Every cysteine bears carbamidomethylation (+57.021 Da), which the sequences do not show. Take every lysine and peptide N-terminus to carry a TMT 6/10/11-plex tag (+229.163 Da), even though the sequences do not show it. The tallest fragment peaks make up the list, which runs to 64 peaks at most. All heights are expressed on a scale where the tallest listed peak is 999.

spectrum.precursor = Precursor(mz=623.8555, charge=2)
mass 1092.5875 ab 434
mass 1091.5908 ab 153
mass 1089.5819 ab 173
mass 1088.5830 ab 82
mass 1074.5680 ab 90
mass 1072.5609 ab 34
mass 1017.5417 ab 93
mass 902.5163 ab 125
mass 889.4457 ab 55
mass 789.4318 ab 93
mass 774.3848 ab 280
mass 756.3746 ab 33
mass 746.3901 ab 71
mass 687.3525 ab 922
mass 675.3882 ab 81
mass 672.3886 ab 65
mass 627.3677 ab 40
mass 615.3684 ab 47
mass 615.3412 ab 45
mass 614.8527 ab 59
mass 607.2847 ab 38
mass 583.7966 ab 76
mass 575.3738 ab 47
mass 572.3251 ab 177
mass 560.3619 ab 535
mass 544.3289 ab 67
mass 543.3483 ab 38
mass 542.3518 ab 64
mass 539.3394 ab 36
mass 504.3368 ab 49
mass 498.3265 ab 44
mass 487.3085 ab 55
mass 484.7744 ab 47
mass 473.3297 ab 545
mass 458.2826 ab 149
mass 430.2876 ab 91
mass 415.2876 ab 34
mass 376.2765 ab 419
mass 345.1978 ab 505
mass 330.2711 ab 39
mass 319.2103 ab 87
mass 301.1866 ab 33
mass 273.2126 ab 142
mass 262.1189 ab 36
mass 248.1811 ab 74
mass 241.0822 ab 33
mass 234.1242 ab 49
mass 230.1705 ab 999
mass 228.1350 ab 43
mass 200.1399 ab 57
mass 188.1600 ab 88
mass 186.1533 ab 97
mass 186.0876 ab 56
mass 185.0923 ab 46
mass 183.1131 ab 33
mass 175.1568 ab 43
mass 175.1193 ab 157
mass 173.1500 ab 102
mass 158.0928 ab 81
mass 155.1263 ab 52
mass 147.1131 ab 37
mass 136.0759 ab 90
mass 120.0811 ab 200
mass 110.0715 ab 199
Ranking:
* DLNDSPK, confident, 99%
Calculated mass: 1245.6971 Da; Backbone bonds with an ion: 6 of 6; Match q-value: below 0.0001; Taxon: Drosophila melanogaster; Precursor neutral mass: 1245.696 Da; Residues whose order the peaks leave open: none
What each peak is: 230.17 tag ion; 687.35 b4; 473.33 y2; 560.36 y3; 345.20 b1; 376.28 y1; 774.38 b5; 572.33 b3; 458.28 b2; 902.52 y6; 789.43 y5; 430.29 a2; 675.39 y4; 746.39 a5; 544.33 a3; 542.35 y3-H2O; 614.85 precursor-H2O(2+); 200.14 int(LN-CO); 185.09 int(SP); 615.34 precursor-NH3(2+); 228.14 int(LN); 756.37 b5-H2O

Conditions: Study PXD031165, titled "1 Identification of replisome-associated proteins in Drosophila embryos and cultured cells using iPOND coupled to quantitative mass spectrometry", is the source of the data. In terms of species, the sample is from Drosophila melanogaster. EdU pulse (about 10 min) or thymidine chase (30 min), formaldehyde fixation, click biotinylation, streptavidin capture; trypsin digestion, TMT10plex labelling, MudPIT LC-MS/MS on Exploris 480 (embryos) or Q Exactive HF (S2 cells), Proteome Discoverer search results. Experimental condition: extract: iPOND streptavidin pull-down of EdU-labelled nascent chromatin; multiplexed conditions: EdU pulse and thymidine chase replicates. Proteins were subjected to digestion with trypsin. Tandem mass spectra were obtained by HCD.